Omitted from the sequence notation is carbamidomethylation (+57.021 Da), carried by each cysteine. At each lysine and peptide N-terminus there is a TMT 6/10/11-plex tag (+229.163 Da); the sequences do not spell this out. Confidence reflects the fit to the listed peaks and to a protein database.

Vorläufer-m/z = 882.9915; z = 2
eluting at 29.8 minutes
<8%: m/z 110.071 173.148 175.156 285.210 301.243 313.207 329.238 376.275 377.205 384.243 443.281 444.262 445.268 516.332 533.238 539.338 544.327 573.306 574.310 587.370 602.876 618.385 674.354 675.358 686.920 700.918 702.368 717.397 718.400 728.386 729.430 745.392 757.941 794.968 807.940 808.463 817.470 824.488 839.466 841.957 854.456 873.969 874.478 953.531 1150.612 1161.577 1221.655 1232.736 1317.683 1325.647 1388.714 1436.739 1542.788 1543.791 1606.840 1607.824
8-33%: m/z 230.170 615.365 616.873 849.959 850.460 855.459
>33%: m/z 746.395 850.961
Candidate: VNTAPYKPAGGTM
Confidence: near certain
Modifications: only the fixed ones; Elemental formula: C73[13C]8H131N17[15N]2O22S; Explained intensity: 21%; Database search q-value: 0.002; Neutral mass: 1763.968 Da; Order taken from the database: P5-K7, P8-A9
Explained peaks:
533.238  y6
1150.612  y9 +PYK
1221.655  y10 +A
1436.739  y12 +NT
329.238  b1 +V
443.281  b2 +N
544.327  b3 +T
615.365  b4 +A
1232.736  b7 +PYK
616.873  b7++
700.918  b9++ +PA
729.430  b10++ +G
757.941  b11++ +G
808.463  b12++ +T
301.243  a1
516.332  a3
587.370  a4
874.478  parent-NH3++
230.170  whole tag

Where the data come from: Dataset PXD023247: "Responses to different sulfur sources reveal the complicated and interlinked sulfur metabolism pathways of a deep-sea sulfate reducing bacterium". Material from Oceanidesulfovibrio marinus was analysed. Sample conditions: run type: fraction series; strain: CS1; material: cells. Digested with trypsin. Spectra from Q Exactive Plus, fragmentation method HCD.